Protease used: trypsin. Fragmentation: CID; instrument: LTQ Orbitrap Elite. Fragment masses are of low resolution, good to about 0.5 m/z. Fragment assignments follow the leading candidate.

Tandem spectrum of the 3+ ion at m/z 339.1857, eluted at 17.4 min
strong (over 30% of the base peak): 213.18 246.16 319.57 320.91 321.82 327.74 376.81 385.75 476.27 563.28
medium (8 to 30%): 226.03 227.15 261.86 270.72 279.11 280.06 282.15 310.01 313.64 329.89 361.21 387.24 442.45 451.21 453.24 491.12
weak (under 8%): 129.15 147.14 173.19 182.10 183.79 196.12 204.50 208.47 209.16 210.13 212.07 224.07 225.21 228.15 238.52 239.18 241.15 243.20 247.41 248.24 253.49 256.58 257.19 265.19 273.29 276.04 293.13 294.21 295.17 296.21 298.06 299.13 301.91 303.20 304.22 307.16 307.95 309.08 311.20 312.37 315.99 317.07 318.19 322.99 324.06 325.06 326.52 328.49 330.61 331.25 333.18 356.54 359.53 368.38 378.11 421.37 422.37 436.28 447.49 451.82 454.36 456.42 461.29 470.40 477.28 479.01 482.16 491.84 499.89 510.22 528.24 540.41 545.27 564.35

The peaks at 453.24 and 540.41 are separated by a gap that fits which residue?
The peaks are 87.17 apart, matching serine (S) with residue mass 87.03.

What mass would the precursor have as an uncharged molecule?
Using (m/z − 1.00728) × 3, the mass is 1014.535 Da.

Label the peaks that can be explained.
y2 246.16; b7²⁺ 385.75; b7-H2O²⁺ 376.81; y4 476.27; y5 563.28; y5²⁺ 282.15; b5²⁺ 270.72; b4 453.24; b2-NH3 226.03; y7²⁺ 387.24; y8-H2O²⁺ 442.45; b5-H2O²⁺ 261.86; y6-H2O²⁺ 329.89; y3 361.21; y8²⁺ 451.21; y5+i 564.35; y4+i 477.28; b2 243.20; b4+i 454.36; b5 540.41

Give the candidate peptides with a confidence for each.
- NKPLSDDVK [99%]

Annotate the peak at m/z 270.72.
What appears at m/z 270.72 is b5²⁺, namely the first 5 residues (NKPLS), charge 2+.

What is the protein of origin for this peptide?
ATP-dependent zinc metalloprotease FtsH (ftsH, A0A9P3YRT0), residues 348 to 356; it is shared, with other genes numbering 2.